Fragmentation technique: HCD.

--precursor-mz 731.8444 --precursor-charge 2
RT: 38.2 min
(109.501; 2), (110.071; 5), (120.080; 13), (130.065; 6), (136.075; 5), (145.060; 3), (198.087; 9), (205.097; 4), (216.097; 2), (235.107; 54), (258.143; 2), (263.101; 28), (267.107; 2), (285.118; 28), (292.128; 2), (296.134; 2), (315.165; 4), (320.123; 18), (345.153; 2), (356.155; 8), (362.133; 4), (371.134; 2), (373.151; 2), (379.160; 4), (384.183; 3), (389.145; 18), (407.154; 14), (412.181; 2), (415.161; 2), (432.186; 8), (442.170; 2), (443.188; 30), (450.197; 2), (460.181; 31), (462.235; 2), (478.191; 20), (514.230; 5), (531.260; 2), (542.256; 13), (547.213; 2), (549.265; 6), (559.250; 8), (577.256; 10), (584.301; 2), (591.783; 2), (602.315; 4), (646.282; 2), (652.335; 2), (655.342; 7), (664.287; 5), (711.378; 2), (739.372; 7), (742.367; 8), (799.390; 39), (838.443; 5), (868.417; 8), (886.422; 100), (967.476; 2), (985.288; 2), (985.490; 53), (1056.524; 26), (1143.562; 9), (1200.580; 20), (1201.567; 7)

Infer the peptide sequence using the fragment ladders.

The 2+ precursor at m/z 731.8444 corresponds to a neutral mass of 1461.674 Da.

y ions in order from the C-terminus, measured from water plus a proton (19.018):
y2 285.118: +266.100 = a gap (could be E + H, in either order)
y3 356.155: +71.037 = A
y4 443.188: +87.033 = S
y5 542.256: +99.068 = V
y6 655.342: +113.086 = L/I
y7 742.367: +87.025 = S
y8 799.390: +57.023 = G
y9 886.422: +87.032 = S
y10 985.490: +99.068 = V
y11 1056.524: +71.034 = A
y12 1143.562: +87.038 = S
y13 1200.580: +57.018 = G
Whole peptide (MH+) minus the last y ion: 262.10 = a gap (could be D + F, in either order)

b ions read from the N-terminal end; the starting point is a proton (1.007):
b2 263.101: +262.094 = a gap (could be D + F, or M + M, in either order)
b3 320.123: +57.022 = G
b4 407.154: +87.031 = S
b5 478.191: +71.037 = A
b6 577.256: +99.065 = V
b7 664.287: +87.031 = S

Sequence with mass gaps: [262.094 Da]GSAVSGSLVSA[266.100 Da]. Leu and Ile weigh the same, so both are written L.

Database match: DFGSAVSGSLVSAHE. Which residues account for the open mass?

- DF: calculated 262.095, observed 262.094
- HE: calculated 266.102, observed 266.100
Calculated mass 1461.674 Da; observed 1461.674 Da.

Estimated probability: 0.99
Assignments: 110.071 -> imm H, 120.080 -> imm F, 145.060 -> internal-GS, 198.087 -> internal-GSA-H2O, 205.097 -> internal-FG, 216.097 -> internal-GSA, 235.107 -> a2, 258.143 -> internal-SAV, 263.101 -> b2, 267.107 -> y2-H2O, 285.118 -> y2, 292.128 -> a3, 296.134 -> internal-SAH, 315.165 -> internal-GSAV, 320.123 -> b3, 356.155 -> y3, 379.160 -> a4, 389.145 -> b4-H2O, 407.154 -> b4, 443.188 -> y4, 450.197 -> a5, 460.181 -> b5-H2O, 478.191 -> b5, 542.256 -> y5, 549.265 -> a6, 559.250 -> b6-H2O, 577.256 -> b6, 591.783 -> y13-H2O++, 646.282 -> b7-H2O, 655.342 -> y6, 664.287 -> b7, 742.367 -> y7, 799.390 -> y8, 868.417 -> y9-H2O, 886.422 -> y9, 967.476 -> y10-H2O, 985.490 -> y10, 1056.524 -> y11, 1143.562 -> y12, 1200.580 -> y13